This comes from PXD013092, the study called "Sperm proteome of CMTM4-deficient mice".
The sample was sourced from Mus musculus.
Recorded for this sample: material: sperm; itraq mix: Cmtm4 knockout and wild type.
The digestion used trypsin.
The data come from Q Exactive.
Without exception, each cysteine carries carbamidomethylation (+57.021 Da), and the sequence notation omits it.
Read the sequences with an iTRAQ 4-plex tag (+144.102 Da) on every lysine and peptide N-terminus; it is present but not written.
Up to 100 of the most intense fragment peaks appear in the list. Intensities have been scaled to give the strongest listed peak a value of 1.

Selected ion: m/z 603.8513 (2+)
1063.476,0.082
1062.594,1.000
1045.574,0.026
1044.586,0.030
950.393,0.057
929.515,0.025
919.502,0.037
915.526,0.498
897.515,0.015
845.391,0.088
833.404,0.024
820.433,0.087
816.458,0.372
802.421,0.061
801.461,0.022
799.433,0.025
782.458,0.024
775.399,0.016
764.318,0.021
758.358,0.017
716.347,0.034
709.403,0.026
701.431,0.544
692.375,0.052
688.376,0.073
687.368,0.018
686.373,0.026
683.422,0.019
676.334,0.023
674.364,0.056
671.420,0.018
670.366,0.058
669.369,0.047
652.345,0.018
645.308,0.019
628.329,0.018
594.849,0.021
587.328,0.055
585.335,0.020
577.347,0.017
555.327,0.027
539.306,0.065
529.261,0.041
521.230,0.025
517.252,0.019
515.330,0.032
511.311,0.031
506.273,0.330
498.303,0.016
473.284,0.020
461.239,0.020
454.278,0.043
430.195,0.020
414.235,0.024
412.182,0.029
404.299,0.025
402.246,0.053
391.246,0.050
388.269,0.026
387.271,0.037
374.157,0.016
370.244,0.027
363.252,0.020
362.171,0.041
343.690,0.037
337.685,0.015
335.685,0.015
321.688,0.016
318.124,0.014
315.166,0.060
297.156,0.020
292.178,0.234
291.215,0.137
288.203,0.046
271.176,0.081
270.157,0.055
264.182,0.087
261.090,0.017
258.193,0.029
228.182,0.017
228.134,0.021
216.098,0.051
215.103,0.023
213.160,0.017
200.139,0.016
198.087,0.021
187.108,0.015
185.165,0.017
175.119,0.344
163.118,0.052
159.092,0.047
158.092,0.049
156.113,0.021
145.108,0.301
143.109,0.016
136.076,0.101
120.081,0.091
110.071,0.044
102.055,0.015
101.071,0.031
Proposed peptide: FVDVSQVIR (firm)
Modified residues: only the fixed ones
Molecular formula: C52[13C]3H91N14[15N]O15
Explained intensity: 57%
From protein: Glutathione hydrolase 1 proenzyme (Ggt1, Q60928)
Protein positions: 334-342
Organism: Mus musculus
Precursor neutral mass: 1205.688 Da
Labelled peaks: imm Q (101.071); imm F (120.081); cleaved tag (145.108); y1-NH3+ (158.092); y1+ (175.119); int VI-CO (185.165); int VS (187.108); int SQ-H2O (198.087); int QV-CO (200.139); int VI (213.160); int VD (215.103); int SQ (216.098); int QV (228.134); a1+ (264.182); y2-NH3+ (271.176); y2+ (288.203); b1+ (292.178); int VSQ-H2O (297.156); int VSQ (315.166); a2+ (363.252); y3-NH3+ (370.244); y3+ (387.271); b2+ (391.246); int VSQV (414.235); int DVSQ (430.195); y4-NH3+ (498.303); b3+ (506.273); y4+ (515.330); y5-NH3+ (585.335); b4-H2O+ (587.328); precursor-H2O++ (594.849); b5-H2O+ (674.364); y6-H2O+ (683.422); b5+ (692.375); y6+ (701.431); y7-NH3+ (799.433); b6-H2O+ (802.421); y7+ (816.458); b6+ (820.433); y8-H2O+ (897.515); y8+ (915.526); b7+ (919.502)